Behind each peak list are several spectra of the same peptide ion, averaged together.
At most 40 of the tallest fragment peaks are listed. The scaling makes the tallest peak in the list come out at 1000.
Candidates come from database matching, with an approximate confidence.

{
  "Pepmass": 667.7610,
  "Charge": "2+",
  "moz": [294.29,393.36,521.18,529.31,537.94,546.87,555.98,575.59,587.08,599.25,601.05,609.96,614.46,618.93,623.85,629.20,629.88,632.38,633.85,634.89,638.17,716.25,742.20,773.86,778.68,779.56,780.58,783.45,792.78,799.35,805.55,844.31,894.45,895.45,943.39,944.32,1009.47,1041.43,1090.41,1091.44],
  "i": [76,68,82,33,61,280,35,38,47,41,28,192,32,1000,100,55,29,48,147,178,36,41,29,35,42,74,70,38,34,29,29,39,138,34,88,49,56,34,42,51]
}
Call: SGT[Phospho]DDEEQVFK
Estimated confidence: 0.75
Close rivals: S[Phospho]GTDDEEQVFK (0.20)
Fragment ions, taking the likeliest candidate: y2 (294.29), y3 (393.36), y4 (521.18), y9-H3PO4 2+ (546.87), prec-H3PO4 2+ (618.93), y5-H2O (632.38), b7-H3PO4 (716.25), y6 (779.56), b8-H3PO4 (844.31), y7 (894.45), y7 isotope (895.45), b9-H3PO4 (943.39), b9-H3PO4 isotope (944.32), y8 (1009.47), b9 (1041.43), b10-H3PO4 (1090.41)

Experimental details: Sample from Plasmodium falciparum. Which fragmentation method? CID. Fragment m/z values are accurate only to about 0.5.